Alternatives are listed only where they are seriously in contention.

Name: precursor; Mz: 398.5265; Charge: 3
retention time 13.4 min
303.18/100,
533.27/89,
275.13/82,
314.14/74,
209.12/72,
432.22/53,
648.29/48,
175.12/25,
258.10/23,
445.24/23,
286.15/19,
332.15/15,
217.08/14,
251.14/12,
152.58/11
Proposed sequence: HHGLTDTEQR - very high, 99%
Calculated monoisotopic mass: 1192.5585 Da
Backbone bonds with an ion: 8 of 9
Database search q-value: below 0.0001
Protein: Lysine--tRNA ligase (lysS, Q9HXU0)
Residues: 153-162
Fragment ions: 303.18 is y2 | 533.27 is y4 | 275.13 is b2 | 314.14 is b3-18 | 432.22 is y3 | 648.29 is y5 | 175.12 is y1 | 445.24 is b4 | 286.15 is y2-17 | 332.15 is b3 | 217.08 is internal TD

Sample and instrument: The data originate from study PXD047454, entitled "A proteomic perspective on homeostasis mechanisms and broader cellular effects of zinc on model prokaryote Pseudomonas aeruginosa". The biological material was derived from Pseudomonas aeruginosa PAO1. Experimental condition: material: cells; medium: M9 minimal medium; time: 16 h (mid-log phase). The enzyme used for digestion was trypsin. These spectra were measured on Q Exactive.